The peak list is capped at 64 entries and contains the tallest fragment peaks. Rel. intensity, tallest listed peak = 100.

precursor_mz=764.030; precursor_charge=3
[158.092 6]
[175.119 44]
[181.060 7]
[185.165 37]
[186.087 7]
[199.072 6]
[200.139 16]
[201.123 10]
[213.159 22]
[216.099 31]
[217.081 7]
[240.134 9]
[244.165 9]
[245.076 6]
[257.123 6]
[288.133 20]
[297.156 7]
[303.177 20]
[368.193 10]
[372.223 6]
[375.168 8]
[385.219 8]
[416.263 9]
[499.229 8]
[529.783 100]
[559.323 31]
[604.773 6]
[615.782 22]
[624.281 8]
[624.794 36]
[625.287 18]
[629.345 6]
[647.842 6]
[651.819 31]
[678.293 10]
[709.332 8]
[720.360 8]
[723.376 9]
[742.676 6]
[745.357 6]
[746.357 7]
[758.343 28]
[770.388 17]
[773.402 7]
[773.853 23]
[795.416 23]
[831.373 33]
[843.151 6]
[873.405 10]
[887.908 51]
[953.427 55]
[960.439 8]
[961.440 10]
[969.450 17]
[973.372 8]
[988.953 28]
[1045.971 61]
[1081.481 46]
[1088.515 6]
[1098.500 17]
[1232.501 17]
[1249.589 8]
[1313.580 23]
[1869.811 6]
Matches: {"KANAMLDEDEDERVDEAALR": 0.99}
PTMs: none; Chemical formula: C92H152N28O38S; Protein: Ubiquitin-associated domain-containing protein 1 (UBAC1, Q9BSL1); Protein positions: 179-198; Species: Homo sapiens; Precursor neutral mass: 2289.068 Da
Ion assignments: 158.092 y1-17, 175.119 y1, 186.087 int(AN), 200.139 b2, 217.081 int(DE-28), 245.076 int(DE), 257.123 int(ANA), 297.156 b3-17, 368.193 b4-17, 385.219 b4, 499.229 b5-17, 529.783 y9^2+, 559.323 y5, 629.345 b6, 651.819 y11^2+, 709.332 y12^2+, 758.343 p-17^3+, 773.853 y13^2+, 831.373 y14^2+, 873.405 b8, 887.908 y15^2+, 953.427 y16^2+, 988.953 y17^2+, 1045.971 y18^2+, 1081.481 y19^2+, 1232.501 b11

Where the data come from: The origin of the sample is Homo sapiens. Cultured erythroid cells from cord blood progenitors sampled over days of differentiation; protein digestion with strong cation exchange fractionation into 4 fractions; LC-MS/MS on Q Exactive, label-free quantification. Sample conditions: material: cord blood-derived erythroid cells; fraction: SCX fraction 2; method: Q Exactive, label-free. Digest: trypsin. Fragmented by HCD.